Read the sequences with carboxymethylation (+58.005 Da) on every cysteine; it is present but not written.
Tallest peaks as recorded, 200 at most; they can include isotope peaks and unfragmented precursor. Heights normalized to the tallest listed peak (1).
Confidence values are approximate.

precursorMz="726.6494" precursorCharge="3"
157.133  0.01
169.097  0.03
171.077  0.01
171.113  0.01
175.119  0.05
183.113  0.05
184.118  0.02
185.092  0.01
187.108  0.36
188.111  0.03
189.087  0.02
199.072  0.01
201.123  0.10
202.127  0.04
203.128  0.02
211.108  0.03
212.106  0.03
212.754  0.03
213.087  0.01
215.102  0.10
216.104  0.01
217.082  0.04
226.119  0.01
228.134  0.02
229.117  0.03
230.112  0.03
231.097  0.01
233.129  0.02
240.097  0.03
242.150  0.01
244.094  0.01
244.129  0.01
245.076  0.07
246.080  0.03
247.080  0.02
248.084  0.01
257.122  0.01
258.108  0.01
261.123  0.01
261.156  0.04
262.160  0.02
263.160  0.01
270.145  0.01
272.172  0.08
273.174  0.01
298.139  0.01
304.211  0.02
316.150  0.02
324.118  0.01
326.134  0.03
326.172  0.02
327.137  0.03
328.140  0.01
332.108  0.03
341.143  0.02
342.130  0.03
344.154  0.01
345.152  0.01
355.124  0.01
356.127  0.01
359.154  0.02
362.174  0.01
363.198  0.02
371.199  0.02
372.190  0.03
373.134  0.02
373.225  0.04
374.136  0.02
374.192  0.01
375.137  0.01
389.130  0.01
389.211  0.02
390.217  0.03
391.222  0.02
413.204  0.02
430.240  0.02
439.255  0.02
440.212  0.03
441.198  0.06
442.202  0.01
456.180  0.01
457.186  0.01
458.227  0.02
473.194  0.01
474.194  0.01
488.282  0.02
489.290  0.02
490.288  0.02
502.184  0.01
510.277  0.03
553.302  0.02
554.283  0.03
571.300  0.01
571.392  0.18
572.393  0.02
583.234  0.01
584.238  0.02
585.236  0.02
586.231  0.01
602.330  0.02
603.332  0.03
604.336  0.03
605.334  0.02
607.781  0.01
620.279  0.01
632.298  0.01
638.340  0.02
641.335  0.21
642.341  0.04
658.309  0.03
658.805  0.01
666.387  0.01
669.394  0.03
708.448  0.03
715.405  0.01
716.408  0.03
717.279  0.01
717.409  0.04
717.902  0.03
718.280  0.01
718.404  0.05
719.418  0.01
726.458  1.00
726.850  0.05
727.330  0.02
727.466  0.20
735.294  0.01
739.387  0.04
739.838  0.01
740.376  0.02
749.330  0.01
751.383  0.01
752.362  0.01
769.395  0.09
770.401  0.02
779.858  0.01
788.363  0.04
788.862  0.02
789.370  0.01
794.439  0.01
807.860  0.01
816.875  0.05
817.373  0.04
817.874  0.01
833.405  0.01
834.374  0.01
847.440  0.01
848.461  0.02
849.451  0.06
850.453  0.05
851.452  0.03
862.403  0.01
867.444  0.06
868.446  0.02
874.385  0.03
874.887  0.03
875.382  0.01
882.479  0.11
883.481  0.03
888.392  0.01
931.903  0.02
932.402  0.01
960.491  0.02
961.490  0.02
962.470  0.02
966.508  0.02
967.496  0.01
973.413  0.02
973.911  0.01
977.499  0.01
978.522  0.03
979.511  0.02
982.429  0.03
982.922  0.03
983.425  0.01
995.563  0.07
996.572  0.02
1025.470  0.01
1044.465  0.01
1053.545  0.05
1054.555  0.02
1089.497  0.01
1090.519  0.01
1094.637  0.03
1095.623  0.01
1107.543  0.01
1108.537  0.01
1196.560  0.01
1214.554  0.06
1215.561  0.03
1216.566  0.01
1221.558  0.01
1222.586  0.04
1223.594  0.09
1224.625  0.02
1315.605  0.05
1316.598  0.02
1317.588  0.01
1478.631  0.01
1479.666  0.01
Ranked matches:
* DVTDDGPYTCSVQTQHTPR, 0.99
Molecular formula: C89H136N26O36S
Calculated mass: 2176.9331 Da
Error: -3.1 ppm
Intensity explained: 25%
Bond coverage: 17 of 18
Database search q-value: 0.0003
Measured neutral mass: 2176.926 Da
Order not shown by the fragments: D1-V2
Matched peaks: 187.11: a2, 215.10: b2, 272.17: y2, 1214.55: y10, 867.44: y7, 816.88: y14++, 175.12: y1, 1315.61: y11, 1053.55: y9, 739.39: y6, 373.23: y3, 817.37: y14++ isotope, 788.36: y13++, 982.43: y17++, 1215.56: y10 isotope, 332.11: TDD internal, 510.28: y4, 982.92: y17++ isotope, 874.89: y15++ isotope, 658.31: y11++, 874.39: y15++, 188.11: a2 isotope, 1316.60: y11 isotope, 966.51: y8, 788.86: y13++ isotope, 638.34: y5, 868.45: y7 isotope, 1054.56: y9 isotope, 316.15: b3, 931.90: y16++, 973.41: y17-H2O++, 932.40: y16++ isotope, 983.43: y17++ 2nd isotope, 658.81: y11++ isotope, 298.14: b3-H2O, 875.38: y15++ 2nd isotope, 607.78: y10++, 973.91: y17-H2O++ isotope, 362.17: PYT internal, 273.17: y2 isotope, 817.87: y14++ 2nd isotope, 216.10: b2 isotope, 1216.57: y10 2nd isotope, 739.84: y12++, 789.37: y13++ 2nd isotope, 389.13: TDDG internal, 807.86: y14-H2O++, 779.86: y13-NH3++, 1196.56: y10-H2O

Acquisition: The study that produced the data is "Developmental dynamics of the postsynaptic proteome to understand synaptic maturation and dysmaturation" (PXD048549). Species listed for the study: Callithrix jacchus and Mus musculus. Conditions of this sample: health: normal; time: adult; extract: postsynaptic density fraction. Peptides were produced with trypsin as the protease. Instrument: Q Exactive HF-X; fragmentation: HCD.